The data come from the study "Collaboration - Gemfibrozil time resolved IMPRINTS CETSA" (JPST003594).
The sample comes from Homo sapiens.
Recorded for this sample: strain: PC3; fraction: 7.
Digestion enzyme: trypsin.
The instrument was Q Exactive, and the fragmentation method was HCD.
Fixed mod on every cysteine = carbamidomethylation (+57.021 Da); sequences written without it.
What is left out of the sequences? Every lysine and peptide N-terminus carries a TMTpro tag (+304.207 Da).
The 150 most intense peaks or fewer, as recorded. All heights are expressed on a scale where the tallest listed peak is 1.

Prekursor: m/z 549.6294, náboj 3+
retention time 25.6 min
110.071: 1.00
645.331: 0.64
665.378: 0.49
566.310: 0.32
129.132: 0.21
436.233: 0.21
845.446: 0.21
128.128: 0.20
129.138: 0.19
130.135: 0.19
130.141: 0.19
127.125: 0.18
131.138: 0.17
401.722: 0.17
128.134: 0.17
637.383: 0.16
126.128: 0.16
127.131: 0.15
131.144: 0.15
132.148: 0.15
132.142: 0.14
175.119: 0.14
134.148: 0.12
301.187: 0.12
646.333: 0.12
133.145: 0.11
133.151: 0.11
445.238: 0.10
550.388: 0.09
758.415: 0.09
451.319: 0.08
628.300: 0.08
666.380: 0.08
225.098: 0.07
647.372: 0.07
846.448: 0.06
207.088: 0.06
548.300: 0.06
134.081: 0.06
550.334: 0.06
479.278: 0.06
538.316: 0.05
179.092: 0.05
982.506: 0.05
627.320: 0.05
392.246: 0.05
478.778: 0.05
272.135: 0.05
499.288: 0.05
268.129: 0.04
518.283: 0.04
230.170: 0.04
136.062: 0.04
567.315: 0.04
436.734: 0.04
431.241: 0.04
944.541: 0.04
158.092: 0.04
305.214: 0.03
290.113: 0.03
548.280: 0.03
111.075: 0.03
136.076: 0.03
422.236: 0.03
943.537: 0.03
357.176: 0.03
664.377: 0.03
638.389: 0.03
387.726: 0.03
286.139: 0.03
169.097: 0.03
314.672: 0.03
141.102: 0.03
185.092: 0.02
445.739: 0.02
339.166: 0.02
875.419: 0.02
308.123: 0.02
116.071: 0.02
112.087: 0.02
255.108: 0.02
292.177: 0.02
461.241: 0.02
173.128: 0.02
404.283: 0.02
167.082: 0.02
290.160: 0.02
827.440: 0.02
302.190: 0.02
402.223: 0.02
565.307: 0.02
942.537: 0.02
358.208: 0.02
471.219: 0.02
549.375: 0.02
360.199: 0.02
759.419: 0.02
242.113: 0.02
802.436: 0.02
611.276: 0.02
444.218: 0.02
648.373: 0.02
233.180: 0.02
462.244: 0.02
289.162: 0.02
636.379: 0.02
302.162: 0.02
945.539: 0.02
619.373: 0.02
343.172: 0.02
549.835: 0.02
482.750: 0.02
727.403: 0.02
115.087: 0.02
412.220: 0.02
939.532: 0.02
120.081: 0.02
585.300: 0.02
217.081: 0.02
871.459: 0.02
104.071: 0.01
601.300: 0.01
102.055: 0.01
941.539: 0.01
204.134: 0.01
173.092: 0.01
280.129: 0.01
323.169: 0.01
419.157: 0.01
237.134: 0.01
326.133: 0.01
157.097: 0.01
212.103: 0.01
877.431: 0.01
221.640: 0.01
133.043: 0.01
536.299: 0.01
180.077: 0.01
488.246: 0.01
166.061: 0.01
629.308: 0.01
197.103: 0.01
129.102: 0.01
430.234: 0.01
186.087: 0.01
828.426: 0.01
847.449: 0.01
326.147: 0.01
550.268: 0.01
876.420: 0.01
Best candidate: SSSVHSIPSTANR (0.99)
Modifications: only the fixed ones | Elemental formula: C62[13C]7H116N20[15N]2O24 | Calculated monoisotopic mass: 1645.8708 Da | Intensity explained: 80% | Source protein: Calcium-activated potassium channel subunit alpha-1 (KCNMA1, Q12791) | Location: 1203-1215 | Protein's organism: Homo sapiens | Measured neutral mass: 1645.866 Da
Marked peaks:
- y1 +R, 175.119
- y2 +N, 289.162
- y3 +A, 360.199
- y6 +PST, 645.331
- y6(2+), 323.169
- y7 +I, 758.415
- y8 +S, 845.446
- y9 +H, 982.506
- b1 +S, 392.246
- b2 +S, 479.278
- b3 +S, 566.310
- b4 +V, 665.378
- b5 +H, 802.436
- b5(2+), 401.722
- b6(2+) +S, 445.238
- y1-NH3, 158.092
- y2-NH3, 272.135
- y3-NH3, 343.172
- y4-NH3, 444.218
- y6-H2O, 627.320
- y6-NH3, 628.300
- y8-H2O, 827.440
- y8-NH3, 828.426
- y9-H2O(2+), 482.750
- b4-H2O, 647.372
- b6-H2O, 871.459
- b6-H2O(2+), 436.233
- a3, 538.316
- a4, 637.383
- PS-CO internal, 157.097
- PS-H2O internal, 167.082
- TA internal, 173.092
- PS internal, 185.092
- AN internal, 186.087
- HS-CO internal, 197.103
- HS-H2O internal, 207.088
- HS internal, 225.098
- VH internal, 237.134
- PST-H2O internal, 268.129
- PST internal, 286.139
- PSTA internal, 357.176
- PSTAN internal, 471.219
- imm(H), 110.071
- imm(R-NH3), 112.087
- intact tag, 305.214
- reporter ion, 126.128
- reporter ion, 127.125
- reporter ion, 127.131
- reporter ion, 128.128
- reporter ion, 128.134
- reporter ion, 129.132
- reporter ion, 129.138
- reporter ion, 130.135
- reporter ion, 130.141
- reporter ion, 131.138
- reporter ion, 131.144
- reporter ion, 132.142
- reporter ion, 132.148
- reporter ion, 133.145
- reporter ion, 133.151
- reporter ion, 134.148
- imm(H) M+1, 111.075
- b5(2+) M+1, 402.223
- b6-H2O(2+) M+1, 436.734
- b6(2+) M+1, 445.739
- b3 M+1, 567.315
- y6-NH3 M+1, 629.308
- a4 M+1, 638.389
- y6 M+1, 646.333
- b4-H2O M+1, 648.373
- b4 M+1, 666.380
- y7 M+1, 759.419
- y8 M+1, 846.448
- y8 M+2, 847.449